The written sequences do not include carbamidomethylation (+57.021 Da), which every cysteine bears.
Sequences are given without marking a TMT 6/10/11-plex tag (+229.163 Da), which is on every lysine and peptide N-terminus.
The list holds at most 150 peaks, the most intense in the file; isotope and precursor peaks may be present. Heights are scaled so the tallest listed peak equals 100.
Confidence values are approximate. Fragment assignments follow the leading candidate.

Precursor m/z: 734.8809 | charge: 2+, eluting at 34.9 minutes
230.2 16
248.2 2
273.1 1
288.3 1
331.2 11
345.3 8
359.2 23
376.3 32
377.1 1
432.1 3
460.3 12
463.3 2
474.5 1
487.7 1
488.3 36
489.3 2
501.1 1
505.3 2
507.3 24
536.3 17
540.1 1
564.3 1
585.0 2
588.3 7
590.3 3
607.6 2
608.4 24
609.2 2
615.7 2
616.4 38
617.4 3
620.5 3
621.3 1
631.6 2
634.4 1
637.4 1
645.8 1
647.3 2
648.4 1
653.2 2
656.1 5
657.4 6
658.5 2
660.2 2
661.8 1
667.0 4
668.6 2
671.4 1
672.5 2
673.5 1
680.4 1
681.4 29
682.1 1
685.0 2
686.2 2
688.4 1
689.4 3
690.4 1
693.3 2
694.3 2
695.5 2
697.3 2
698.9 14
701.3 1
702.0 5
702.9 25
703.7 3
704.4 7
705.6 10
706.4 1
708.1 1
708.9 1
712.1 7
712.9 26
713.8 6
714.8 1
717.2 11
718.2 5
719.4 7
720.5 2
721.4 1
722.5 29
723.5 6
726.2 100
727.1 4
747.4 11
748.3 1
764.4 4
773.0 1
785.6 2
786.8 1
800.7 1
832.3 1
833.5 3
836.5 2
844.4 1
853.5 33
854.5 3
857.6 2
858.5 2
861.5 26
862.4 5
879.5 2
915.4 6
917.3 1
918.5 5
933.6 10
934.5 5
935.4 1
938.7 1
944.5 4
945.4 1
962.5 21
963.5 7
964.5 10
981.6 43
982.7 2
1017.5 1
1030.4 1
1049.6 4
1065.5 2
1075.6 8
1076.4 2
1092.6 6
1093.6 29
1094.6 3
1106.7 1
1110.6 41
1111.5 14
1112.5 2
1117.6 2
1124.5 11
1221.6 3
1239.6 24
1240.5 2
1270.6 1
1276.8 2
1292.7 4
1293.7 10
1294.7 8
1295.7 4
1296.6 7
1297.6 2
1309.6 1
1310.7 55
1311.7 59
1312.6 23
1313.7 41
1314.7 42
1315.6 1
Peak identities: y1 +K at 376.3; y2 +M at 507.3; y3 +T at 608.4; y4 +N at 722.5; y5 +M at 853.5; y6 +Q at 981.6; y7 +E at 1110.6; b1 +E at 359.2; b2 +E at 488.3; b3 +Q at 616.4; b4 +M at 747.4; b5 +N at 861.5; b6 +T at 962.5; b7 +M at 1093.6; y3-18 at 590.3; y4-18 at 704.4; y6-17 at 964.5; y7-18 at 1092.6; b6-18 at 944.5; b7-18 at 1075.6; a1 at 331.2; a2 at 460.3; a3 at 588.3; a4 at 719.4; a5 at 833.5; a7 at 1065.5; precursor-18^2 at 726.2; y1 isotope at 377.1; b2 isotope at 489.3; b3 isotope at 617.4; y4 isotope at 723.5; b4 isotope at 748.3; y5 isotope at 854.5; b5 isotope at 862.4; b6-18 isotope at 945.4; y6 isotope at 982.7; b7-18 isotope at 1076.4; b7 isotope at 1094.6; y7 isotope at 1111.5
Rank 1: EEQMNTMK [0.99]
PTMs: only the fixed ones
Formula: C55[13C]8H107N13[15N]2O20S2
Theoretical neutral mass: 1467.7467 Da
Precursor mass error: +0.4 ppm
Explained intensity: 50%
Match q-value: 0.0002

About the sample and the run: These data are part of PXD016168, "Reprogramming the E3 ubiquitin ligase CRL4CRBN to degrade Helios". Species of origin: Homo sapiens. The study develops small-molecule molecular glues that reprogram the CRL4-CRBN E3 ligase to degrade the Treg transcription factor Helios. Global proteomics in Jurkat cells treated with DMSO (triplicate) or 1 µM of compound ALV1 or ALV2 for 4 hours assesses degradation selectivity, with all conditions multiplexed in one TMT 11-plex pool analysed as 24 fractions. Experimental condition: run type: fraction series; strain: Jurkat; material: cells; health: T-cell acute lymphoblastic leukemia cell line; time: 4 hours; tmt channels: vehicle (DMSO) x3, ALV1 1 µM, ALV2 1 µM; fraction: 24. The peptides result from digestion with trypsin. Fragmentation by CID; spectra measured on Orbitrap Fusion Lumos. Expect fragment mass errors of up to 0.5 m/z.